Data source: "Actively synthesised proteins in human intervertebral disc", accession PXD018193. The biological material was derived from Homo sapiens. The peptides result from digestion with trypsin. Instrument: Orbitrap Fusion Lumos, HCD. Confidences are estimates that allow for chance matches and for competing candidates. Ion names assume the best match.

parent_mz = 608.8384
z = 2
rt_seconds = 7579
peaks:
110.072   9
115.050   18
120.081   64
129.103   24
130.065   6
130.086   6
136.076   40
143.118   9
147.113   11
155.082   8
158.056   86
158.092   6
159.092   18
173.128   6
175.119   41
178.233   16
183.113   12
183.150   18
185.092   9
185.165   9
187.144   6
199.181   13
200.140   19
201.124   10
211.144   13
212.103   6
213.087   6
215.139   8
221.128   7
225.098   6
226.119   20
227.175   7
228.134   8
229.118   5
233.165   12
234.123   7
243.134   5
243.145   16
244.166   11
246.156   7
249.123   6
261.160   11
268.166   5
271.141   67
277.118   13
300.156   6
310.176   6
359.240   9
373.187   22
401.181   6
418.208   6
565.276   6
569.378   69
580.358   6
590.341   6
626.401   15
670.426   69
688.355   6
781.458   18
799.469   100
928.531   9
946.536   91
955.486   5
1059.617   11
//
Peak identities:
  799.469 y_7
  946.536 y_8
  158.056 b_1
  569.378 y_5
  670.426 y_6
  271.141 b_2
  120.081 imm(F)
  175.119 y_1
  781.458 y_7-H2O
  183.150 int(PI-CO)
  243.145 a_2
  277.118 int(FE)
  199.181 int(IL-CO)
  211.144 int(PI)
  233.165 int(LF-CO)
  1059.617 y_9
  261.160 int(LF)
  928.531 y_8-H2O
  359.240 y_3
  227.175 int(IL)
  246.156 y_2
  158.092 y_1-NH3
  249.123 int(FE-CO)
  418.208 b_3
  401.181 b_3-NH3
Proposed sequence: (carb)-NLFETPILAR
Posterior probability: 85%
Competing matches: none
Monoisotopic mass: 1215.6612 Da
Bonds covered: 8 of 9
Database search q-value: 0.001
Measured neutral mass: 1215.662 Da
Order taken from the database: P6-I7